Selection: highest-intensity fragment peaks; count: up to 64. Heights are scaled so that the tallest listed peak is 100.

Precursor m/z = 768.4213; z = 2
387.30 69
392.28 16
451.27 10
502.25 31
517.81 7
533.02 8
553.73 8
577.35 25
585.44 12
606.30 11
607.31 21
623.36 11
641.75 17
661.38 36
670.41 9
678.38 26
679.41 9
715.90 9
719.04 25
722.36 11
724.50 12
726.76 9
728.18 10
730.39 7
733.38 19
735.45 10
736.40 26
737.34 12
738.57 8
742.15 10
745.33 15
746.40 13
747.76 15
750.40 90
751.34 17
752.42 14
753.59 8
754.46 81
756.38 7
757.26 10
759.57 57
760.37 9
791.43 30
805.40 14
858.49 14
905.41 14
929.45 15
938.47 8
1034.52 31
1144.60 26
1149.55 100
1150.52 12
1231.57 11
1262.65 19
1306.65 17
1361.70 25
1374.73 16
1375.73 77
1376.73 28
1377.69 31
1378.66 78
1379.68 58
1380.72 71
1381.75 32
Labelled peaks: y3 = 387.30 | y4 = 502.25 | y6 = 745.33 | y7 = 858.49 | y8 = 929.45 | y10 = 1144.60 | b1 = 392.28 | b3 = 607.31 | b4 = 678.38 | b5 = 791.43 | b6 = 905.41 | b7 = 1034.52 | b8 = 1149.55 | b9 = 1262.65 | b10 = 1361.70 | b4-NH3 = 661.38 | a2 = 451.27 | parent-H2O++ = 759.57 | b4 iso1 = 679.41 | b8 iso1 = 1150.52
Top hit: (tmtpro)-SSQALNEDIVR
Certainty: high
Close rivals: none in contention
Calculated mass: 1534.8276 Da
Error: +0.3 ppm
Share of listed intensity explained: 37%
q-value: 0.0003
Protein match: Kinesin-like protein KIF7 (KIF7, Q2M1P5)
Location: 963-973
Protein's organism: Homo sapiens
Neutral mass: 1534.828 Da
Order not fixed by the main ion series: S2-Q3

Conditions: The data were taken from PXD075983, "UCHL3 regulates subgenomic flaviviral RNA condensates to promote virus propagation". The sample was prepared from Homo sapiens. Sample details: strain: HEK293; material: streptavidin pulldown of cell lysate; extract: biotinylated proteins (BASU proximity labelling, streptavidin enrichment); mixed conditions: ZIKV sfRNA-BoxB or control RNA motif, Zika virus or mock infection. Proteolysis: trypsin. Instrument and fragmentation method: Q Exactive HF, CID. Fragment tolerance: 0.5 m/z.